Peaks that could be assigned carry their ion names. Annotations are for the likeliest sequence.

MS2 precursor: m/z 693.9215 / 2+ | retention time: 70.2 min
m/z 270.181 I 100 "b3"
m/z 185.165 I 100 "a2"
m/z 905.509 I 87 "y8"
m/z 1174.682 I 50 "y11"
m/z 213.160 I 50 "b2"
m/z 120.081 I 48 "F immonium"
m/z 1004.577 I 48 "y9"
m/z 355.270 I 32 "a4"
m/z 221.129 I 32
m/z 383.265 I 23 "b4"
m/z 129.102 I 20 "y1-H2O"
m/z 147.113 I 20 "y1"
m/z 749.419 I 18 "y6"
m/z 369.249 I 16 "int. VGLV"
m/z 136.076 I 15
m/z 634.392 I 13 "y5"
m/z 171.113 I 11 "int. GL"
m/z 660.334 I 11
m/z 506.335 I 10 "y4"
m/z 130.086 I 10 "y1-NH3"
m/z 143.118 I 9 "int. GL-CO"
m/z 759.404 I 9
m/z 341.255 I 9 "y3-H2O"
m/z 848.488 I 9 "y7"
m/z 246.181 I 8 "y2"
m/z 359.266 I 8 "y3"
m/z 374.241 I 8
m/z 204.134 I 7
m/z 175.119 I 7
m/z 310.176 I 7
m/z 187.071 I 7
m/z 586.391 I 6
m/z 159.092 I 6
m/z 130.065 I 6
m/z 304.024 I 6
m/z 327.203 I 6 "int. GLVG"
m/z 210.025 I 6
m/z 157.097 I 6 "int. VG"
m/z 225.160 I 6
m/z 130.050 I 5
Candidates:
1. IVGLVGVDQFLVK: very high, 99%
Theoretical neutral mass: 1385.8282 Da | Mass error: +0.2 ppm | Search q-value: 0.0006 | Source protein: Elongation factor 2 (EEF2, P13639) | Location: 469-481 | Organism: Homo sapiens

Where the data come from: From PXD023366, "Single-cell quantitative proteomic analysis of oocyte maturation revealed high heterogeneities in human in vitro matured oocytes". Organism: Homo sapiens. The sample: material: oocyte (single cell); time: germinal vesicle stage; treatment: none (immature). Proteolysis: trypsin. Peptides were fragmented with HCD and the spectra were recorded on Q Exactive HF.